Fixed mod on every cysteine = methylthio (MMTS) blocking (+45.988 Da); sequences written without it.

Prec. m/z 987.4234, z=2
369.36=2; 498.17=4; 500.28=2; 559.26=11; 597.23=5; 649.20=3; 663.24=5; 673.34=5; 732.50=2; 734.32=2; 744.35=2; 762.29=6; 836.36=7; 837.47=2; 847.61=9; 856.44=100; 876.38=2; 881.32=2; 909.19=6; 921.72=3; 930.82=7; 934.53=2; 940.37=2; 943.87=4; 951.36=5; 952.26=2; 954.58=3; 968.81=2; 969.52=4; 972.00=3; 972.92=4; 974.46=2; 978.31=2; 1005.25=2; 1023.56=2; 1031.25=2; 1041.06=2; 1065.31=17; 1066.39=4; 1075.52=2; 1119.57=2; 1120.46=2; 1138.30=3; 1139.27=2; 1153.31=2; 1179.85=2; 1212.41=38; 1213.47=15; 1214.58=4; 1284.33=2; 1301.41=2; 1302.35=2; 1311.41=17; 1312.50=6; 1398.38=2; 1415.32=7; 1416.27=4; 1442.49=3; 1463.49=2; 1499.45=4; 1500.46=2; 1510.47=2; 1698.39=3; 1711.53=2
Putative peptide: LCPDGMVFNDYNPSVEK
Confidence: confident
Modified residues: only the fixed ones; Chemical formula: C85H128N20O28S3; Error: -2.4 ppm; Backbone bonds with an ion: 11 of 16; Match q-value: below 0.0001; Taxon: Bemisia tabaci; Observed mass: 1972.832 Da; Residues the ladder does not order: P3-D4, P13-K17
Ions assigned:
369.36=2 unknown; 498.17=4 unknown; 500.28=2 unknown; 559.26=11 y5; 597.23=5 unknown; 649.20=3 unknown; 663.24=5 b6; 673.34=5 y6; 732.50=2 unknown; 734.32=2 a7; 744.35=2 unknown; 762.29=6 b7; 836.36=7 y7; 837.47=2 y7 iso1; 847.61=9 y15-H2O++; 856.44=100 y15++; 876.38=2 unknown; 881.32=2 unknown; 909.19=6 b8; 921.72=3 unknown; 930.82=7 y16++; 934.53=2 unknown; 940.37=2 unknown; 943.87=4 unknown; 951.36=5 y8; 952.26=2 y8 iso1; 954.58=3 unknown; 968.81=2 unknown; 969.52=4 unknown; 972.00=3 unknown; 972.92=4 unknown; 974.46=2 unknown; 978.31=2 unknown; 1005.25=2 b9-H2O; 1023.56=2 unknown; 1031.25=2 unknown; 1041.06=2 unknown; 1065.31=17 y9; 1066.39=4 y9 iso1; 1075.52=2 unknown; 1119.57=2 unknown; 1120.46=2 unknown; 1138.30=3 b10; 1139.27=2 b10 iso1; 1153.31=2 unknown; 1179.85=2 unknown; 1212.41=38 y10; 1213.47=15 y10 iso1; 1214.58=4 unknown; 1284.33=2 unknown; 1301.41=2 b11; 1302.35=2 unknown; 1311.41=17 y11; 1312.50=6 y11 iso1; 1398.38=2 b12-NH3; 1415.32=7 b12; 1416.27=4 b12 iso1; 1442.49=3 y12; 1463.49=2 unknown; 1499.45=4 y13; 1500.46=2 y13 iso1; 1510.47=2 unknown; 1698.39=3 unknown; 1711.53=2 unknown

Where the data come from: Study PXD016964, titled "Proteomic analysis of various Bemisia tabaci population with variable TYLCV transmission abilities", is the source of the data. The sample derives from Bemisia tabaci. Conditions of this sample: material: whole adult insects; medium: cotton seedlings. Proteins were cut into peptides with trypsin. Spectrometer: LTQ Orbitrap Velos. Fragments were measured at unit resolution, so match them within 0.5 m/z.